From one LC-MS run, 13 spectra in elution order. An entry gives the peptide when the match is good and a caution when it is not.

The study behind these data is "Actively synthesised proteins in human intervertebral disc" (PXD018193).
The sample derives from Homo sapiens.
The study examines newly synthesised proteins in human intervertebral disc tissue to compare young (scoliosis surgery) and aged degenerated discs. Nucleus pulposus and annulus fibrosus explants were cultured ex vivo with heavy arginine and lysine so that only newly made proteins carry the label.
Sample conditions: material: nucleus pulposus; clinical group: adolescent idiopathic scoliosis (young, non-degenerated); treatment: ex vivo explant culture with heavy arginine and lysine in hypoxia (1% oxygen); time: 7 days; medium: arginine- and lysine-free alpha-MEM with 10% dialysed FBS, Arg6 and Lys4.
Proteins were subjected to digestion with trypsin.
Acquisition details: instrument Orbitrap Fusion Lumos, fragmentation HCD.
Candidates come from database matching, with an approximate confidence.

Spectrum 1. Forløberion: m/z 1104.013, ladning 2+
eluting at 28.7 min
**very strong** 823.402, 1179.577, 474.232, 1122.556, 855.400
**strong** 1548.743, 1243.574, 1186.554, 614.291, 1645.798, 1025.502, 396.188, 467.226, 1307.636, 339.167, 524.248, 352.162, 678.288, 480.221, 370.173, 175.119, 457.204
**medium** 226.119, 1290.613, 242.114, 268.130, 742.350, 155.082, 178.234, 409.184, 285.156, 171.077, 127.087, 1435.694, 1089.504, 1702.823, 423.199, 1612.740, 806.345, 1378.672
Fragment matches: y17-CH4SO++ (823.40), y12-CH4SO (1179.58), y4 (474.23), y11-CH4SO (1122.56), y17++ (855.40), y16-CH4SO (1548.74), y12 (1243.57), y11 (1186.55), y6-CH4SO (614.29), y17-CH4SO (1645.80), y10-CH4SO (1025.50), internal QGPP(+15.99) (396.19), internal PP(+15.99)GAQ (467.23), y13-CH4SO (1307.64), internal AGPP(+15.99) (339.17), internal PP(+15.99)GAQG (524.25), b5-H2O (352.16), y6 (678.29), b7-H2O (480.22), b5 (370.17), y1 (175.12), y4-NH3 (457.20), internal GPA (226.12), internal SGP (242.11), internal GPP(+15.99) (268.13), y7-CH4SO (742.35), y15-CH4SO (1435.69), y10 (1089.50), y18-CH4SO (1702.82), b6-H2O (423.20), y16 (1612.74), y7 (806.35), y14-CH4SO (1378.67)
Candidate: GASGPAGPP(+15.99)GAQGPP(+15.99)GLQGM(+15.99)P(+15.99)GER [0.35]
Measured neutral mass: 2206.011 Da

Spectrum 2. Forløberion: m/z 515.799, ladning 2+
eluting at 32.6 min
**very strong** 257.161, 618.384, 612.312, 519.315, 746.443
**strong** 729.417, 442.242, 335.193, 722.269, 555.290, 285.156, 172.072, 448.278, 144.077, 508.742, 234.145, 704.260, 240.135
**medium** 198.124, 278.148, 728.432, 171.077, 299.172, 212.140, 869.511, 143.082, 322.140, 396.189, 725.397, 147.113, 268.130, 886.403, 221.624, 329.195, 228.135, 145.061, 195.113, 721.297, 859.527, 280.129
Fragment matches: a2 (257.16), y6 (618.38), y5 (519.32), y7 (746.44), y7-NH3 (729.42), y3 (335.19), b2 (285.16), b1 (172.07), y4 (448.28), a1 (144.08), y2 (234.15), y7-H2O (728.43), internal QVA (299.17), b3-NH3 (396.19), y1 (147.11), b2-NH3 (268.13), internal QV (228.14), y8 (859.53)
Candidate: (+57.02)-NLQVALTSK [0.85]
Formula: C44H79N13O15; Bond coverage: 8 of 8; From protein: Collagen alpha-3(VI) chain (COL6A3, P12111); Organism: Homo sapiens; Measured neutral mass: 1029.583 Da

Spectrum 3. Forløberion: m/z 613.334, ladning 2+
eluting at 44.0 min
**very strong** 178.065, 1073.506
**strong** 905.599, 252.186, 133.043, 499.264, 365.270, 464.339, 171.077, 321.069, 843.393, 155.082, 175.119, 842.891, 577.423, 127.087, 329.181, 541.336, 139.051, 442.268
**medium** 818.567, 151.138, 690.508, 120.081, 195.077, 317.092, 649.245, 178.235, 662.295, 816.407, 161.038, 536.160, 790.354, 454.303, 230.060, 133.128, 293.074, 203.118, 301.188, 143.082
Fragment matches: y9 (905.60), y2 (252.19), a1 (133.04), y3 (365.27), y4 (464.34), b2 (321.07), b8-H2O (843.39), y5 (577.42), internal SGAI (329.18), y8 (818.57), y1 (151.14), y6 (690.51), b6 (649.25), b5 (536.16), y1-H2O (133.13), a2 (293.07)
Candidate: C(+57.02)C(+57.02)SGAIIVLTK(+4.03) [0.99]
Formula: C51H88[2H]4N14O16S2; Bond coverage: 8 of 10; From protein: Pyruvate kinase PKM (PKM, P14618); Organism: Homo sapiens; Measured neutral mass: 1224.653 Da

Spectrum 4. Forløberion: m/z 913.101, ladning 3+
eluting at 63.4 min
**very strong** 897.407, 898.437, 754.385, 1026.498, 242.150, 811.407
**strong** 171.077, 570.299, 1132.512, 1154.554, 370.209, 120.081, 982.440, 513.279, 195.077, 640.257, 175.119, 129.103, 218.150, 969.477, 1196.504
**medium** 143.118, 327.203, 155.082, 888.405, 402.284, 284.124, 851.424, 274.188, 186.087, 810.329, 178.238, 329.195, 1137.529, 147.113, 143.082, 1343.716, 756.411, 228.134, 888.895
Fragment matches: y20++ (897.41), y10 (898.44), y8 (754.39), y12 (1026.50), internal LQ (242.15), y9 (811.41), internal P(+15.99)G (171.08), y6 (570.30), y13 (1154.55), imm F (120.08), y22++ (982.44), y5 (513.28), y1 (175.12), y11 (969.48), internal GP (155.08), y20-H2O++ (888.41), internal P(+15.99)GP(+15.99) (284.12), internal QG (186.09), y3 (329.20), y13-NH3 (1137.53), internal P(+15.99)G-CO (143.08), b8-H2O (756.41), y20-NH3++ (888.90)
Candidate: GFTGLQGLP(+15.99)GP(+15.99)P(+15.99)GPSGDQGASGP(+15.99)AGPSGPR [0.20]; else GFTGLQGLP(+15.99)GPP(+15.99)GP(+15.99)SGDQGASGP(+15.99)AGPSGPR [0.20]
Measured neutral mass: 2736.281 Da

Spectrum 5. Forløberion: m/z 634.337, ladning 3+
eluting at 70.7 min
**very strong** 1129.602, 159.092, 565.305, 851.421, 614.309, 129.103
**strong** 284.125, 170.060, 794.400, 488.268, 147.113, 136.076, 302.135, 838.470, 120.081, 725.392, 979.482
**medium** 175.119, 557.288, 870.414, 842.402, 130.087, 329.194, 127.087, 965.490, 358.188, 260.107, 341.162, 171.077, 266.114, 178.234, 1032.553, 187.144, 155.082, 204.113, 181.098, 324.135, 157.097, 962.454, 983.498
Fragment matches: y10 (1129.60), imm W (159.09), y10++ (565.31), y1-H2O (129.10), internal EAT-H2O (284.13), y8++ (488.27), y1 (147.11), imm Y (136.08), internal EAT (302.14), y7 (838.47), y6 (725.39), y1-NH3 (130.09), internal PG-CO (127.09), b2 (358.19), b2-NH3 (341.16), y9 (1032.55), internal PG (155.08)
Candidate: WK(+43.01)EATIPGHLNSYTIK [0.30]; else (+43.01)-WKEATIPGHLNSYTIK [0.05]
Measured neutral mass: 1899.989 Da

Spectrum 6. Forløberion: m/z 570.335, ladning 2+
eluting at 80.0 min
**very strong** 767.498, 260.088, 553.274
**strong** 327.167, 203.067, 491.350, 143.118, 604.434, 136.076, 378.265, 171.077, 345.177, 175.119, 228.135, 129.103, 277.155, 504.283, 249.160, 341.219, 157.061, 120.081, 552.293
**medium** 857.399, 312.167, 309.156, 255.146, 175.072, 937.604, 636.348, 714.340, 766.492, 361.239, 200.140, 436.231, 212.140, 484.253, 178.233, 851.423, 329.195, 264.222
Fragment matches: y6 (767.50), b3 (260.09), b2 (203.07), y4 (491.35), y5 (604.43), imm Y (136.08), y3 (378.27), internal YIIN (504.28), internal IIN (341.22), a2 (175.07), y8 (937.60), y3-NH3 (361.24), y2 (264.22)
Candidate: SDGIYIINLK(+4.03) [0.99]
Formula: C52H82[2H]4N12O16; Bond coverage: 7 of 9; Measured neutral mass: 1138.655 Da

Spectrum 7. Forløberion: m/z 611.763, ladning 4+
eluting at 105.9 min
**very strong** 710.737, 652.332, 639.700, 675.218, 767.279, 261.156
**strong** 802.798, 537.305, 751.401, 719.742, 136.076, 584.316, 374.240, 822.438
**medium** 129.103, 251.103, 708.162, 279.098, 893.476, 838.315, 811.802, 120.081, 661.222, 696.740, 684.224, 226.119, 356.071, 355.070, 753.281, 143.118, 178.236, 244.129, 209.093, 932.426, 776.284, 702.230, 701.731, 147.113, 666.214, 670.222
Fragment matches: y5 (652.33), y2 (261.16), y4 (537.31), y6 (751.40), imm Y (136.08), y3 (374.24), y7 (822.44), y1-H2O (129.10), y8 (893.48), y2-NH3 (244.13), b2-H2O (209.09), y1 (147.11), b6-H2O (670.22)
Candidate: EPAC(+57.02)DDPDTEQAALAAVDYINK with a calcium ion in place of two protons (+37.947 Da); the site is not settled [0.40]
Measured neutral mass: 2443.023 Da

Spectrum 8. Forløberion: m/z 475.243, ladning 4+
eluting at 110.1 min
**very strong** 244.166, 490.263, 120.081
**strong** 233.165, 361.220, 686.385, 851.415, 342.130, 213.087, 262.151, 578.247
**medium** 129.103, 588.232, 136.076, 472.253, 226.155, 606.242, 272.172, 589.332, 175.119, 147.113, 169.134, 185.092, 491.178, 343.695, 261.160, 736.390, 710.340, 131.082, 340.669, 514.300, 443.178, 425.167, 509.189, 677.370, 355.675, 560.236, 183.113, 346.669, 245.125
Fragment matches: nothing assigned
Candidate: no reliable match
Measured neutral mass: 1896.943 Da

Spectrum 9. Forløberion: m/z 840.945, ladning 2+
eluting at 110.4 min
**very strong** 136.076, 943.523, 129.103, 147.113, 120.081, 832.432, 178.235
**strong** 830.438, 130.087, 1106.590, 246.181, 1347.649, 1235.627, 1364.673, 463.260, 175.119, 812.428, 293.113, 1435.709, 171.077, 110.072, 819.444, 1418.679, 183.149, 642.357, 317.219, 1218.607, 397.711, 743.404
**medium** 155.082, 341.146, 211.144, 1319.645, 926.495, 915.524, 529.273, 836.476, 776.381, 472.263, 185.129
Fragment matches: nothing assigned
Candidate: unidentified
Measured neutral mass: 1679.875 Da

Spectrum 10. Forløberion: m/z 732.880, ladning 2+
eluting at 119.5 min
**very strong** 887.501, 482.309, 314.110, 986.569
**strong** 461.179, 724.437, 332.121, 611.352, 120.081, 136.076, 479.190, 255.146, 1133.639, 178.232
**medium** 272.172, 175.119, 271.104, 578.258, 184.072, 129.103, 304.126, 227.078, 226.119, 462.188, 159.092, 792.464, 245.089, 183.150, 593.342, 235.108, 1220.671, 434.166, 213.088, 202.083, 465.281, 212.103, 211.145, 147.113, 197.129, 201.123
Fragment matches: y7 (887.50), y4 (482.31), b3-H2O (314.11), y8 (986.57), b4-H2O (461.18), y6 (724.44), b3 (332.12), y5 (611.35), imm F (120.08), imm Y (136.08), b4 (479.19), y2-NH3 (255.15), y9 (1133.64), y2 (272.17), y1 (175.12), b5 (578.26), internal NS-H2O (184.07), a3 (304.13), b2-H2O (227.08), b2 (245.09), internal PL-CO (183.15), y5-H2O (593.34), internal SF (235.11), y10 (1220.67), internal NS (202.08), y4-NH3 (465.28), internal PL (211.15)
Candidate: (+43.01)-SNSFVYLEPLPR [0.90]
Formula: C67H101N17O20; Bond coverage: 9 of 11; From protein: Alpha-2-macroglobulin (A2M, Q7SIH1); Organism: Bos taurus; Measured neutral mass: 1463.745 Da

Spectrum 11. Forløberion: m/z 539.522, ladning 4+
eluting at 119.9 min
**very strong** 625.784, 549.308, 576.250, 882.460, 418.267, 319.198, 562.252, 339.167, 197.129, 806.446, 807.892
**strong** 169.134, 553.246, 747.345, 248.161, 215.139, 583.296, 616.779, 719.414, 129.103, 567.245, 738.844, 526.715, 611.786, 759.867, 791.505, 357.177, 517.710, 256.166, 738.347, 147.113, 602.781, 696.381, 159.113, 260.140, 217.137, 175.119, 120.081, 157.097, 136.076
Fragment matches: y5 (549.31), y4 (418.27), y3 (319.20), b3-H2O (339.17), y8 (806.45), y16++ (807.89), y2 (248.16), a2 (215.14), y7 (719.41), y1-H2O (129.10), b3 (357.18), y1 (147.11)
Candidate: EINLAPDSSSVVVSGLMVATK and a calcium ion in place of two protons (+37.947 Da), position not fixed by the fragments [0.40]
Measured neutral mass: 2154.059 Da

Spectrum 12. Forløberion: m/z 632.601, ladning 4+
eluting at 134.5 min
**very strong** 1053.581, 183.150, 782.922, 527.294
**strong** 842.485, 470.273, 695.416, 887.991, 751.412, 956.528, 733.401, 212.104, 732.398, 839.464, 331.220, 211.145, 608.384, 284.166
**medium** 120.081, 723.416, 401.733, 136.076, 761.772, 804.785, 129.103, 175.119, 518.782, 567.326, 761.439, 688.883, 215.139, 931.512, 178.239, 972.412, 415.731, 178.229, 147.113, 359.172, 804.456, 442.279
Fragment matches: y13++ (782.92), b4 (470.27), y15++ (887.99), b7 (751.41), b7-H2O (733.40), y12++ (732.40), y14++ (839.46), y2 (331.22), b5++ (284.17), a7 (723.42), imm Y (136.08), y1 (175.12), b5 (567.33), y11++ (688.88), y16++ (931.51), b8-H2O++ (415.73), a4 (442.28)
Candidate: LREAPPSPLTSLALLEEYVDRR via the M+2 peak [0.90]
Formula: C112H185N31O35; Bond coverage: 10 of 21; From protein: EMILIN-3 (EMILIN3, Q9NT22); Organism: Homo sapiens; Measured neutral mass: 2526.375 Da (M+2 peak)

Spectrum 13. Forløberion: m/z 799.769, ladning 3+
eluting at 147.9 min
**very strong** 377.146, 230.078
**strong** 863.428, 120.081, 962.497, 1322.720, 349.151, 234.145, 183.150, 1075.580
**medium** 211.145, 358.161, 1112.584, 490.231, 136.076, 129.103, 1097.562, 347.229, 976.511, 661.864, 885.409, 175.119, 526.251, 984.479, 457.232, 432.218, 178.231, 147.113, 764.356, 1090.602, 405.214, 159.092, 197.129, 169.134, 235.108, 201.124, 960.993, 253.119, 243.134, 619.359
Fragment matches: nothing assigned
Candidate: unassigned
Measured neutral mass: 2396.285 Da